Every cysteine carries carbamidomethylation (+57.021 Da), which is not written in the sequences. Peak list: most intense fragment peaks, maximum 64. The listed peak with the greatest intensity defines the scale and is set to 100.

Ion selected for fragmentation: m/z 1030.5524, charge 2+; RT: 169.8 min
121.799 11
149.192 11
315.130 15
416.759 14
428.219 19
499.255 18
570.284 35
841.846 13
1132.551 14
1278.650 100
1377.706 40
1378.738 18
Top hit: ALADAGAIVPTSFEGLEATVK (0.60)
Neutral mass: 2059.090 Da
Interpreted peaks: 315.130 -> int ADAG | 499.255 -> b6 | 570.284 -> b7 | 1278.650 -> y12 | 1377.706 -> y13

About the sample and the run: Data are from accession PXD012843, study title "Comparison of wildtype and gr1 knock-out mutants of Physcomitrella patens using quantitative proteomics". The sample was prepared from Physcomitrium patens. 15N metabolic labelling of protonema, mill homogenisation, SDS extraction, FASP tryptic digestion; nanoLC C18 50 cm gradient on Q Exactive Plus, positive mode, top-12 HCD data-dependent acquisition. Experimental condition: material: protonema; treatment: high light; time: 1 h; mixed genotypes: wild type background (plastid roGFP2 sensor line) and gr1 knockout. Digestion protease: trypsin. Fragment ions were generated by HCD.